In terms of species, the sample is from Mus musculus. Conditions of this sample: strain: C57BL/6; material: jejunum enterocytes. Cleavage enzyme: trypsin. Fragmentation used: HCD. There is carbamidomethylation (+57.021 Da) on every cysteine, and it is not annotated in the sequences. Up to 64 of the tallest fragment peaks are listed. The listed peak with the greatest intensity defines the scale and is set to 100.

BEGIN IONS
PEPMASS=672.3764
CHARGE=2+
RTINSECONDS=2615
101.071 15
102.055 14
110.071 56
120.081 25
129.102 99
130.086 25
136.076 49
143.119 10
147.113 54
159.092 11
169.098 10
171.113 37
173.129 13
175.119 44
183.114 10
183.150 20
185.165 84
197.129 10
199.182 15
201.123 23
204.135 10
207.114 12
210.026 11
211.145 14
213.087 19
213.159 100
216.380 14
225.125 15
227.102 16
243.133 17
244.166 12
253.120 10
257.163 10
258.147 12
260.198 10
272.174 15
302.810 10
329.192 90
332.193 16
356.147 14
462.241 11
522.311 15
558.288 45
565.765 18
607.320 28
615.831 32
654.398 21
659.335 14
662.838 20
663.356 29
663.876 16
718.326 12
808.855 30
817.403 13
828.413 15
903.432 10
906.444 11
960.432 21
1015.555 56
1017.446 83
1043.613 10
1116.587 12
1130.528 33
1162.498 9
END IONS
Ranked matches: {"LPPLPPREDGPR": "firm, 99%"}
Modified residues: none; Calculated mass: 1342.7357 Da; Explained intensity: 21%; Cleavages seen: 6 of 11; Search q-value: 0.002; From protein: Protein CREG1 (Creg1, O88668); Location: 46-57; Taxon: Mus musculus; Measured neutral mass: 1342.738 Da; Order not shown by the fragments: P3-L4, P5-D9
Fragment assignments: 102.055 imm. E; 175.119 y1; 183.150 a2; 211.145 b2; 272.174 y2; 329.192 y3; 462.241 y8++; 607.320 y11-NH3++; 615.831 y11++; 906.444 y8-NH3; 1015.555 b9; 1116.587 y10-NH3